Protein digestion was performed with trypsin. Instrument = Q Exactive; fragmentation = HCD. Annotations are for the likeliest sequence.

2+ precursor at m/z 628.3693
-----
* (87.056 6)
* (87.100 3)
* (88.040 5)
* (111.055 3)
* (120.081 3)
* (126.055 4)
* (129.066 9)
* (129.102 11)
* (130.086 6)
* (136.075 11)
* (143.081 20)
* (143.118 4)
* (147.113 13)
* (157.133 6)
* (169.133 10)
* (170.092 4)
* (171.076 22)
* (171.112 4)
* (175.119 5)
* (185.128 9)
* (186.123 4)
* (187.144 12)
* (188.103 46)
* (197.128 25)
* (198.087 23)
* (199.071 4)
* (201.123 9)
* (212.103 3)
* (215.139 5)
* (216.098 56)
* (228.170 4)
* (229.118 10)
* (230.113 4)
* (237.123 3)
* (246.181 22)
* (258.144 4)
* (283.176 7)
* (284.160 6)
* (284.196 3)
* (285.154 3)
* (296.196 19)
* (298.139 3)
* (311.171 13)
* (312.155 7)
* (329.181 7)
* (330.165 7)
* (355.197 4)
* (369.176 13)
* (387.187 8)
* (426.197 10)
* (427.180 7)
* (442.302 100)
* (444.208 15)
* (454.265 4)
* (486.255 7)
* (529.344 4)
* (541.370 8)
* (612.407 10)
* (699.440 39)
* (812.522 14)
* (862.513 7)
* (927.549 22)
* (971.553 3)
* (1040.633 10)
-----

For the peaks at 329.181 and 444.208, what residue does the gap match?
The gap is 115.027, which matches aspartate (D), residue mass 115.027.

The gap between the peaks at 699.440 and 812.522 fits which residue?
The residue mass of leucine or isoleucine (L/I) is 113.084, which matches the gap of 113.082.

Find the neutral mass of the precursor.
With 1.00728 as the proton mass, (m/z − 1.00728) × 2 = 1254.724 Da.

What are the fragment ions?
y1 +K: 147.11
y2 +V: 246.18
y4 +PV: 442.30
y5 +V: 541.37
y6 +A: 612.41
y7 +S: 699.44
y8 +I: 812.52
y9 +D: 927.55
y10 +L: 1040.63
b2 +NT: 216.10
b3 +L: 329.18
b4 +D: 444.21
y1-H2O: 129.10
y1-NH3: 130.09
y2-H2O: 228.17
b2-H2O: 198.09
b2-NH3: 199.07
b3-H2O: 311.17
b3-NH3: 312.16
b4-H2O: 426.20
b4-NH3: 427.18
a1: 87.06
a2: 188.10
internal-AV-CO: 143.12
internal-VP-CO: 169.13
internal-AV: 171.11
internal-TL-CO: 187.14
internal-VP: 197.13
internal-IS: 201.12
internal-TL: 215.14
internal-LD: 229.12
internal-SAV: 258.14
internal-VPV: 296.20
internal-TLD: 330.17
internal-SAVP: 355.20
internal-DISA: 387.19
imm. D: 88.04

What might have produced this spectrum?
NTLDISAVPVVK - 99%

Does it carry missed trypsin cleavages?
The peptide contains none.

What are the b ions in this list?
b2, b3 and b4.

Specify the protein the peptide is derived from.
Phospho-2-dehydro-3-deoxyheptonate aldolase (Cthe_1795, A3DGD7, Acetivibrio thermocellus), residues 248 to 259.

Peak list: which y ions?
y1, y2, y4, y5, y6, y7, y8, y9 and y10.